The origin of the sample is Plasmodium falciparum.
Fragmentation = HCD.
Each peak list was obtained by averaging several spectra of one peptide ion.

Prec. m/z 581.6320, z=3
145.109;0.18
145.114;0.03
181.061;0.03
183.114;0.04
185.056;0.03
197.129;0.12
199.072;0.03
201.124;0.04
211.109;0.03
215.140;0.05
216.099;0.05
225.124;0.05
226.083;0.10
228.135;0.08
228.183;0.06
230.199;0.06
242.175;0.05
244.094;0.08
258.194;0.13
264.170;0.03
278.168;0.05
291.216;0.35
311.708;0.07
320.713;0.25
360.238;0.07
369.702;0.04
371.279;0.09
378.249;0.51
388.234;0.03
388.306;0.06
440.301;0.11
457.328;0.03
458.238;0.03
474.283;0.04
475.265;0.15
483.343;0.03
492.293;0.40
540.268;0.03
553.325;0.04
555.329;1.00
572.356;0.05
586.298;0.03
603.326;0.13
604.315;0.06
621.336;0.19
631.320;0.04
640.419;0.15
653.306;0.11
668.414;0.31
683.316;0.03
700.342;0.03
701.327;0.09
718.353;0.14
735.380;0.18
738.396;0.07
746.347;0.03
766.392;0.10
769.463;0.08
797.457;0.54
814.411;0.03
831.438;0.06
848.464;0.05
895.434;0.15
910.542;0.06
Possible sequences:
1. (itraq4)-ILS(ph)DIELNENSK(itraq4)	99%
Molecular formula: C66[13C]6H124N17[15N]2O28P
Matched intensity: 75%
Species: Plasmodium falciparum
Residues whose order the peaks leave open: S3-D4
What each peak is: {"555.329": "b4-H3PO4", "797.457": "b6-H3PO4", "378.249": "y2", "492.293": "y3", "291.216": "y1", "668.414": "b5-H3PO4", "621.336": "y4", "735.380": "y5", "145.109": "cleaved tag", "895.434": "b6", "475.265": "y3-NH3", "718.353": "y5-NH3", "258.194": "b1", "603.326": "y4-H2O", "440.301": "b3-H3PO4", "653.306": "b4", "766.392": "b5", "226.083": "NE-H2O internal", "371.279": "b2", "244.094": "NE internal", "228.135": "LN internal", "738.396": "a5", "360.238": "y2-H2O", "831.438": "y6-NH3", "604.315": "y4-NH3", "230.199": "a1", "910.542": "b7-H3PO4", "216.099": "NE-CO internal", "848.464": "y6", "474.283": "y3-H2O"}